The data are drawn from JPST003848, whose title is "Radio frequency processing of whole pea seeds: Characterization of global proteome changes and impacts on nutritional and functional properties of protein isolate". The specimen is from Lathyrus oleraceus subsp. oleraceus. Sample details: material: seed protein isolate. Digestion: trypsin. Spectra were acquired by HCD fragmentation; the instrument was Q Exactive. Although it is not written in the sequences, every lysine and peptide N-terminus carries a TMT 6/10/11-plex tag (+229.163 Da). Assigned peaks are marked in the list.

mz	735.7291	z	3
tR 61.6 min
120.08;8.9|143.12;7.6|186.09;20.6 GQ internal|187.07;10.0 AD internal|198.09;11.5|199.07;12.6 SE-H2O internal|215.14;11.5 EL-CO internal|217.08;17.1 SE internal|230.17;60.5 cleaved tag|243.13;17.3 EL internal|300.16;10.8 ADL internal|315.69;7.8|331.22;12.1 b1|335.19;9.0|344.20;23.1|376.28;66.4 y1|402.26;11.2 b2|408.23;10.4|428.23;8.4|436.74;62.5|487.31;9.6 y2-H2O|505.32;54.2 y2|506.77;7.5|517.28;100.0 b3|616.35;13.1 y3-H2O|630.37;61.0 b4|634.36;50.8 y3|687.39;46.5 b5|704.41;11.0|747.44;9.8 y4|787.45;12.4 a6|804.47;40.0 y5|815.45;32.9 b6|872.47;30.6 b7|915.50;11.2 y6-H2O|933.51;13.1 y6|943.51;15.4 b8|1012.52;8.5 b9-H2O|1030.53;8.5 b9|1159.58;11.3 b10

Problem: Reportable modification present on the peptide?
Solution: No, none.

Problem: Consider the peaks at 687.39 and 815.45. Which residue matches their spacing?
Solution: Gap of 128.06 observed, consistent with residue mass 128.06 for glutamine (Q).

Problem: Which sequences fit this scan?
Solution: TADLGQGASELEGLEEK
Confidence in the match: firm, 99%